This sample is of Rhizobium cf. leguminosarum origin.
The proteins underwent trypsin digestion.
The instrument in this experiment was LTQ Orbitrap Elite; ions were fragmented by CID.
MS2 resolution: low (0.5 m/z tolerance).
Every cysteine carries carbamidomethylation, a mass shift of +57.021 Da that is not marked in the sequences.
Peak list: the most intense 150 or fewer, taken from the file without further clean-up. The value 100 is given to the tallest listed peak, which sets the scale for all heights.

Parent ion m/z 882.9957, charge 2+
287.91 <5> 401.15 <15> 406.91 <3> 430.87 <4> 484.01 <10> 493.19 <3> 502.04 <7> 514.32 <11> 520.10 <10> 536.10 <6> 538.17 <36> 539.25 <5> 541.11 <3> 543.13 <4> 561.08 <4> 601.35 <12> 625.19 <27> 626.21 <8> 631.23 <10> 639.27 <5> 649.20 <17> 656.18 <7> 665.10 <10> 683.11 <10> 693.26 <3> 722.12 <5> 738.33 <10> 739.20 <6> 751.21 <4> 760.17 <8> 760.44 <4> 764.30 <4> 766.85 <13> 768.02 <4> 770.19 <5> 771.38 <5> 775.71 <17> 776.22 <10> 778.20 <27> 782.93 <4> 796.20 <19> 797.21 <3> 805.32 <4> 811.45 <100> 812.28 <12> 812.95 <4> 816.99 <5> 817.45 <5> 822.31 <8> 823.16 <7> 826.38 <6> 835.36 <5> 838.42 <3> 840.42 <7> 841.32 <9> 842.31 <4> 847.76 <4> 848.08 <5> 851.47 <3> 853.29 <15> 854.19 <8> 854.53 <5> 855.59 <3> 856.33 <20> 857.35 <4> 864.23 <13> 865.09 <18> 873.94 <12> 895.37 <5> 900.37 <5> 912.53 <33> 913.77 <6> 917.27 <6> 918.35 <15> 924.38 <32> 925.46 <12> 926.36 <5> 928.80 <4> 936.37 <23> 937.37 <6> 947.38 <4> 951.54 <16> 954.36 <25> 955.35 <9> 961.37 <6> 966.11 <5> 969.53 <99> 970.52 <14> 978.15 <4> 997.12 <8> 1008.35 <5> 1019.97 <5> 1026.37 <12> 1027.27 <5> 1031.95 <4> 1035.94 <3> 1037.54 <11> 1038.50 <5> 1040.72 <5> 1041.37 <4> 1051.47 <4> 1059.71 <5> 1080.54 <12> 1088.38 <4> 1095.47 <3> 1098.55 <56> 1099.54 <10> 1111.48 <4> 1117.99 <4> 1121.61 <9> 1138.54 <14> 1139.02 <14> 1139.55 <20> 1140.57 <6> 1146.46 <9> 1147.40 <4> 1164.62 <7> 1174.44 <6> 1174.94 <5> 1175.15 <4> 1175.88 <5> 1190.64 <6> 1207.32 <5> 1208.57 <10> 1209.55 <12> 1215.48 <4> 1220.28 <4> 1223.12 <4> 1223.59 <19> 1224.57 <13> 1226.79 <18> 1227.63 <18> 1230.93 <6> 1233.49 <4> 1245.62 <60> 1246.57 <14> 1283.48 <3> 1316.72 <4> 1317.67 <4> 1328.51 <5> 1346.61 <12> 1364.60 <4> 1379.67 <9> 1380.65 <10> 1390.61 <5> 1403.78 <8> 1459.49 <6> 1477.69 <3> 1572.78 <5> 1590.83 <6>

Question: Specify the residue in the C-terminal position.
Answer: Arginine, written R.

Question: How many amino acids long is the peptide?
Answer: Number of residues: 16.

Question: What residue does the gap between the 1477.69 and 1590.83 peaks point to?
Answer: The match is leucine or isoleucine (L/I): gap 113.14, residue mass 113.08.

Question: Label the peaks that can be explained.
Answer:
  401.15 y3
  514.32 y4
  520.10 b5
  601.35 y5
  639.27 a6
  649.20 b6-H2O
  778.20 b7-H2O
  796.20 b7
  797.21 b7 13C
  811.45 y7
  812.28 y7 13C
  835.36 b8-H2O
  853.29 b8
  854.19 b8 13C
  873.94 p-H2O++
  912.53 y8
  936.37 b9-H2O
  937.37 b9-H2O 13C
  951.54 y9-H2O
  954.36 b9
  955.35 b9 13C
  969.53 y9
  970.52 y9 13C
  1051.47 b10
  1080.54 y10-H2O
  1098.55 y10
  1099.54 y10 13C
  1146.46 b11-H2O
  1147.40 b11-H2O 13C
  1164.62 b11
  1223.59 a12
  1227.63 y11-H2O
  1233.49 b12-H2O
  1245.62 y11
  1246.57 y11 13C
  1316.72 y12
  1317.67 y12 13C
  1346.61 b13-H2O
  1364.60 b13
  1403.78 y13
  1477.69 b14
  1572.78 b15-H2O
  1590.83 b15

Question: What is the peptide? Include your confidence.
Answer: ITFSAFEGTPLSIILR [99%]

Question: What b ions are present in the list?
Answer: b5, b7, b8, b9, b10, b11, b13, b14 and b15.

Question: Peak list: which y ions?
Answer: y3, y4, y5, y7, y8, y9, y10, y11, y12 and y13.

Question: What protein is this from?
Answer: Isochorismatase (A4U53_20605, A0A179BU01, Rhizobium leguminosarum), residues 121 to 136; number of other genes with the same peptide: 4.